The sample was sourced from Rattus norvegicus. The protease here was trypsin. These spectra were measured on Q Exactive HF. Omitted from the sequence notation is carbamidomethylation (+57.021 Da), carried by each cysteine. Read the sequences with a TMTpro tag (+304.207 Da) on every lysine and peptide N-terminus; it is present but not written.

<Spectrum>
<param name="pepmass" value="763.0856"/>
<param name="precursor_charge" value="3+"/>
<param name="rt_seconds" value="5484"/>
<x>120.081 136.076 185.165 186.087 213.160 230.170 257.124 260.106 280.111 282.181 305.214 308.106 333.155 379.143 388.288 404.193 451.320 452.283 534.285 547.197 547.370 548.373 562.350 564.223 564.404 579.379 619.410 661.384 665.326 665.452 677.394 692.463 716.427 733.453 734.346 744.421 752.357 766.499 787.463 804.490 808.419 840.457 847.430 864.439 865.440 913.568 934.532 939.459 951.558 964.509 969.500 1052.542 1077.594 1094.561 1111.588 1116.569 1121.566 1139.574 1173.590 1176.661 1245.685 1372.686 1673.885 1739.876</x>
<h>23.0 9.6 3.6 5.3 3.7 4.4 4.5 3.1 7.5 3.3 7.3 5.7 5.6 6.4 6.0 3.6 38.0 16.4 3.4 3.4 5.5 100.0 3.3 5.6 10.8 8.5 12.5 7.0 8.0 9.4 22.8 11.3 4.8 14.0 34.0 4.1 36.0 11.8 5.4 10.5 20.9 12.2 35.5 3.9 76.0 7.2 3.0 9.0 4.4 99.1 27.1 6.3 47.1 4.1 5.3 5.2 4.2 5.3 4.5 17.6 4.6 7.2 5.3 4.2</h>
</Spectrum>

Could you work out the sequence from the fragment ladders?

The precursor at m/z 763.0856 with charge 3+ has a neutral mass of 2286.235 Da.

y ions in order from the C-terminus, measured from water plus a proton (19.018):
y1 451.320: +432.302 = K(+304.21)
y2 548.373: +97.053 = P
y3 619.410: +71.037 = A
y4 733.453: +114.043 = N
y5 804.490: +71.037 = A
y6 951.558: +147.068 = F
y7 1111.588: +160.030 = C(+57.02)
Mass difference, last y ion to MH+: 1175.65 = unidentified residues

We read the b series from the N-terminus, starting from a proton (1.007):
b2 534.285: +533.278 = a gap (could be D + N, after taking off the terminal +304.21, in either order)
b3 665.326: +131.041 = M
b4 752.357: +87.031 = S
b5 865.440: +113.083 = L/I
b6 964.509: +99.069 = V
b7 1077.594: +113.085 = L/I
b8 1176.661: +99.067 = V
b? 1739.876: +563.215 = unidentified residues
MH+ minus water minus the last b ion: 529.36 = a gap (could be K(+304.21) + P, in either order)

Putting the steps together: [533.278 Da]MSLVLVCFANAPK. This is not a full sequence. L stands for leucine or isoleucine, which have the same mass.

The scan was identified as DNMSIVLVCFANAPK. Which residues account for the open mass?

(+304.21)-DN weighs 533.277, for the gap of 533.278.
Total: 2286.236 Da calculated, 2286.235 Da from the precursor.

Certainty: 0.99
Explained peaks: {"451.320": "y1", "548.373": "y2", "619.410": "y3", "733.453": "y4", "804.490": "y5", "951.558": "y6", "1111.588": "y7", "534.285": "b2", "665.326": "b3", "752.357": "b4", "865.440": "b5", "964.509": "b6", "1077.594": "b7", "1176.661": "b8", "1739.876": "b13", "716.427": "y4-NH3", "787.463": "y5-NH3", "934.532": "y6-NH3", "1094.561": "y7-NH3", "734.346": "b4-H2O", "847.430": "b5-H2O", "185.165": "internal IV-CO", "186.087": "internal AN", "213.160": "internal IV", "257.124": "internal ANA", "260.106": "internal VC", "280.111": "internal CF-CO", "308.106": "internal CF", "333.155": "internal FAN", "379.143": "internal CFA", "404.193": "internal FANA", "120.081": "immonium F", "305.214": "tag ion"}